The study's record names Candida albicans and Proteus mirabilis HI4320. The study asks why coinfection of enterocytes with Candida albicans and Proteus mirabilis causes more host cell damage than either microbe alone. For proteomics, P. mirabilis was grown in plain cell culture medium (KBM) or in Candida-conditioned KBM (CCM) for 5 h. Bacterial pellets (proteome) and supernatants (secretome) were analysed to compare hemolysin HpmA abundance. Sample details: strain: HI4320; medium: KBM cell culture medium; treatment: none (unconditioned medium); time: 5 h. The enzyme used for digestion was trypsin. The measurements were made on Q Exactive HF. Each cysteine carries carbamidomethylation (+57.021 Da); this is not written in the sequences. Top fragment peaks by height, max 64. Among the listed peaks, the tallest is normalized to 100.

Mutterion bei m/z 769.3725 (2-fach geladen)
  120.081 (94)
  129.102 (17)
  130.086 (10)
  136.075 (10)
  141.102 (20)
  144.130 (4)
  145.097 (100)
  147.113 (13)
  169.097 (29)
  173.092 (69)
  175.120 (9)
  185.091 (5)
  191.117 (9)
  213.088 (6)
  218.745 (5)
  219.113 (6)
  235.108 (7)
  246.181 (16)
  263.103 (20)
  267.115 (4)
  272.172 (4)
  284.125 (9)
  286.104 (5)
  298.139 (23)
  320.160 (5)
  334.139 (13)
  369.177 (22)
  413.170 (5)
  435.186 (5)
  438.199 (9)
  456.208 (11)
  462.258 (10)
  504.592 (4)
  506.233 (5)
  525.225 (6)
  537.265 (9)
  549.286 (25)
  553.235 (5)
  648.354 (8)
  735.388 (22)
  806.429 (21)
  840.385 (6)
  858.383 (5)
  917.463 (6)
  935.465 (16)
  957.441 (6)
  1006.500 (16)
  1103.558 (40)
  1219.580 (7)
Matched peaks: 147.11 is y1; 246.18 is y2; 462.26 is y4; 549.29 is y5; 648.35 is y6; 735.39 is y7; 806.43 is y8; 935.47 is y9; 1006.50 is y10; 1103.56 is y11; 173.09 is b2; 320.16 is b3; 435.19 is b4; 129.10 is y1-H2O; 130.09 is y1-NH3; 917.46 is y9-H2O; 145.10 is a2; 141.10 is int. PA-CO; 169.10 is int. PA; 185.09 is int. DP-CO; 191.12 is int. AF-CO; 213.09 is int. DP; 219.11 is int. AF; 235.11 is int. FD-CO; 263.10 is int. FD; 284.13 is int. DPA; 298.14 is int. PAE; 334.14 is int. AFD; 369.18 is int. PAEA; 456.21 is int. PAEAS; 120.08 is imm. F
Candidate sequences:
* TAFDPAEASVSSEVK, probability 0.99
Elemental formula: C66H104N16O26 | Calculated mass: 1536.7308 Da | Mass error: -0.2 ppm | Matched intensity: 86% | Bonds covered: 12 of 14 | Source protein: Conjugal transfer protein (pilX10, B1VJ55) | Position in protein: 108-122 | Termini: one end was not made by the enzyme | Residues whose order the peaks leave open: T1-A2, S12-E13